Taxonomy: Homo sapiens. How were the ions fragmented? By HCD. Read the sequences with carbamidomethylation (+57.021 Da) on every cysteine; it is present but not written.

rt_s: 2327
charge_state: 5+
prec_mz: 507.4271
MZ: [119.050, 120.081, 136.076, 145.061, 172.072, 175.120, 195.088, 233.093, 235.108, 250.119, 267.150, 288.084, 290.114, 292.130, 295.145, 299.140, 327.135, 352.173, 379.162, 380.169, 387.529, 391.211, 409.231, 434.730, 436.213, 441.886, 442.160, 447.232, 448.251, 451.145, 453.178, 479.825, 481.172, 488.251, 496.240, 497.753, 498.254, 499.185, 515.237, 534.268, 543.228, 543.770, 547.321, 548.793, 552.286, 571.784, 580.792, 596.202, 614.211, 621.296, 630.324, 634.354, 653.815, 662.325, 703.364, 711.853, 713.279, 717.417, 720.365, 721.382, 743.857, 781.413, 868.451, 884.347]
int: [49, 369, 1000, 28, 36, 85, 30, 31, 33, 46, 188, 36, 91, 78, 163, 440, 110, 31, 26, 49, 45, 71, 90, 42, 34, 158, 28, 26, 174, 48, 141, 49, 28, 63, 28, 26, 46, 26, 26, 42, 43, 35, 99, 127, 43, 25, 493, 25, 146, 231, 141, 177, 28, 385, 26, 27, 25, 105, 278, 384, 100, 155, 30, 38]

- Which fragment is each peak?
  imm. Y (136.08), y10 2+ (580.79), a2 (299.14), y11 2+ (662.33), y11 3+ (441.89), y6 (781.41), b5 (614.21), y11-CH4SO 2+ (630.32), y10-CH4SO 2+ (548.79), b2 (327.14), y6-CH4SO (717.42), y12 2+ (743.86), y3 (409.23), y1 (175.12), y6 2+ (391.21), y8 2+ (488.25), int(GQGH) (380.17), int(YDGD) (451.15), y10 3+ (387.53), y9 2+ (552.29), b8 (884.35), int(GN) (172.07), int(DGD) (288.08), y9-NH3 2+ (543.77), int(GH) (195.09), b4-H2O (481.17), y12 3+ (496.24), b3 (442.16), y11-NH3 2+ (653.82), y12-CH4SO 2+ (711.85), b4 (499.19), b5-H2O (596.20), b6 (713.28)

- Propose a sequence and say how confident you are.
  YYDGDVGNYYYGQGHPM[+15.9949]KPHR
Confidence: firm, 99%

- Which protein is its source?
  Histone deacetylase 1 (HDAC1, Q13547), residues 14 to 34.

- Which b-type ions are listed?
  b2, b3, b4, b5, b6 and b8.

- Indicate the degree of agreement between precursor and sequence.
  Error in ppm: +2.9 (calculated m/z 507.4256).